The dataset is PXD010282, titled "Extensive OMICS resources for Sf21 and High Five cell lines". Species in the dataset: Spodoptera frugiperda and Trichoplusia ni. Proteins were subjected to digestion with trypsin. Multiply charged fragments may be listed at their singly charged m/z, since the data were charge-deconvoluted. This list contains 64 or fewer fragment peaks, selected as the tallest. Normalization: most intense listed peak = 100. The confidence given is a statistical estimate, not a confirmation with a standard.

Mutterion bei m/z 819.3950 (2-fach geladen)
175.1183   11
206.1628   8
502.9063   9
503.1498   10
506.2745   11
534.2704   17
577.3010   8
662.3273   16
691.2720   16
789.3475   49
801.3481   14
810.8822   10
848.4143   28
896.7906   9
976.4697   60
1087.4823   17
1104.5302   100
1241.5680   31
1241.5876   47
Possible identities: {"[Gln->pyro-Glu]-QTLAHQQQQMASQR": "high, 90%"}
Formula: C66H108N24O23S; Theoretical neutral mass: 1636.7740 Da; Error: +0.9 ppm; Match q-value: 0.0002
Peak labels: 175.1183 is y1 | 506.2745 is a5 | 534.2704 is b5 | 662.3273 is b6 | 810.8822 is prec-NH3²⁺ | 848.4143 is y7 | 976.4697 is y8 | 1104.5302 is y9 | 1241.5876 is y10